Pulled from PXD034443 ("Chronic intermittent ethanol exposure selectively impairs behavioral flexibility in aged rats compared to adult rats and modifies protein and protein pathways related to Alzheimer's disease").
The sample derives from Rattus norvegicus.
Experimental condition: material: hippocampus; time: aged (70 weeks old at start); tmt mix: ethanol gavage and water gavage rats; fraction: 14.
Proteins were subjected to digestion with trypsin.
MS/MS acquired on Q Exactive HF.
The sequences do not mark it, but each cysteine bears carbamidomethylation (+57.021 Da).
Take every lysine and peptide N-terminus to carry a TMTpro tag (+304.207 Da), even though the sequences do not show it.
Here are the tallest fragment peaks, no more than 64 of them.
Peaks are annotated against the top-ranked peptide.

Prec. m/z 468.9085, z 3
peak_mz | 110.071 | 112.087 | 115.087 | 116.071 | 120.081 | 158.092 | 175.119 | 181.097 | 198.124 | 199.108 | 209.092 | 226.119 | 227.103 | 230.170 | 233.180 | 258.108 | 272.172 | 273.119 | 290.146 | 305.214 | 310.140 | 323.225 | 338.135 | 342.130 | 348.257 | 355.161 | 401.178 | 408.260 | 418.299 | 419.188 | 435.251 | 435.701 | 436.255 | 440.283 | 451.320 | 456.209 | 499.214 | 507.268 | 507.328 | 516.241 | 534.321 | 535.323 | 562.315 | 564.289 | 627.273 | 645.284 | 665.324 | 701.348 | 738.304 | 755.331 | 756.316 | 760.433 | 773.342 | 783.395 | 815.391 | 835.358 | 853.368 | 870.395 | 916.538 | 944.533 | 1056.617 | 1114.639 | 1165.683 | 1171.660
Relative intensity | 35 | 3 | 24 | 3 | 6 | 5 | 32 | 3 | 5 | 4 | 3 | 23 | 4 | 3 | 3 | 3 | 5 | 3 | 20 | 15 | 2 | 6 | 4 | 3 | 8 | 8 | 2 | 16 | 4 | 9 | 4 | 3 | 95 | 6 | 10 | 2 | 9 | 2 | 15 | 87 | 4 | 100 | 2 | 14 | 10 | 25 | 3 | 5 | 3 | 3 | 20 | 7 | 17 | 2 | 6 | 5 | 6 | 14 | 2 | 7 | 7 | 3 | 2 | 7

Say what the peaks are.
175.12  y1
290.15  y2
419.19  y3
516.24  y4
645.28  y5
773.34  y6
870.40  y7
435.70  y7^2
436.26  b1
535.32  b2
760.43  b4
158.09  y1-NH3
273.12  y2-NH3
401.18  y3-H2O
499.21  y4-NH3
627.27  y5-H2O
755.33  y6-H2O
756.32  y6-NH3
853.37  y7-NH3
408.26  a1
507.33  a2
198.12  int PQ-CO
199.11  int EP-CO
209.09  int EP-H2O
226.12  int PQ
227.10  int EP
258.11  int QE
342.13  int PED
355.16  int PQE
112.09  immonium R-NH3
305.21  intact tag

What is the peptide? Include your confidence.
1. MVPQEPEDR, firm, 99%